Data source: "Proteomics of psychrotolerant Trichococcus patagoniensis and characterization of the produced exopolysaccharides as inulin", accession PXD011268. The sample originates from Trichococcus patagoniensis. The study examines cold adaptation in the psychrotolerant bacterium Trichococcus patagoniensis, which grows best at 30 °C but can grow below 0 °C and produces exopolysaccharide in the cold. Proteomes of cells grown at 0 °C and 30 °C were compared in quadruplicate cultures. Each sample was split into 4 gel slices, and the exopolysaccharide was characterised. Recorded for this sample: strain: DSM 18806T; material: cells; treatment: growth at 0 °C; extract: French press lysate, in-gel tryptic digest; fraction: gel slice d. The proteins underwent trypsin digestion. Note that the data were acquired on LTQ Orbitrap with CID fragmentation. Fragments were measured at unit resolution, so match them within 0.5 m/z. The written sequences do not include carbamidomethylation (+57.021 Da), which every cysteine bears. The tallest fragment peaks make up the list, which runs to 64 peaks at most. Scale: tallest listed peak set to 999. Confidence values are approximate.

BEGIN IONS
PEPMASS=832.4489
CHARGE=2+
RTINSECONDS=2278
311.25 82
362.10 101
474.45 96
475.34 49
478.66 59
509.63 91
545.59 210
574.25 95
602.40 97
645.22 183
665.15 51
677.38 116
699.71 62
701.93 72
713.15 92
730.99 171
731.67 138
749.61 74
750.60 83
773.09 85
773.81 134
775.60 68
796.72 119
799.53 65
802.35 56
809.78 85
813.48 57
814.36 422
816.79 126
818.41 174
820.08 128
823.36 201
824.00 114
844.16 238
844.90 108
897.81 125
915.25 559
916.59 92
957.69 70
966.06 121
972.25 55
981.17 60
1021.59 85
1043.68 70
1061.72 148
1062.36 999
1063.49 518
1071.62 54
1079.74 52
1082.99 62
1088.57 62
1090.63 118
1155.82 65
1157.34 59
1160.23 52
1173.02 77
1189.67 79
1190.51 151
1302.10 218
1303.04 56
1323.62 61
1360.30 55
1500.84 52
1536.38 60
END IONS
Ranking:
#1 (-17.03)-QQAYKFAAQAVLGSAK - 0.99
Modifications: cyclisation to pyroglutamate on the N-terminus | Molecular formula: C76H118N20O22 | Calculated monoisotopic mass: 1662.8730 Da | Mass error: +6.2 ppm | Share of listed intensity explained: 46% | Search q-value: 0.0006 | Source protein: Pyrroline-5-carboxylate reductase (proC, A0A2T5IQG6) | Position in protein: 198-213 | Neutral mass: 1662.883 Da | Stretches of unproven order: Q1-Q2, G13-K16
What each peak is: 362.10 -> y4+; 545.59 -> b10++; 574.25 -> y6+; 645.22 -> y7+; 677.38 -> y13++; 713.15 -> y14++; 773.09 -> y8+; 802.35 -> b7-H2O+; 820.08 -> b7+; 823.36 -> prec-H2O++; 844.16 -> y9+; 915.25 -> y10+; 1062.36 -> y11+; 1063.49 -> y11+ M+1; 1189.67 -> b11+; 1190.51 -> y12+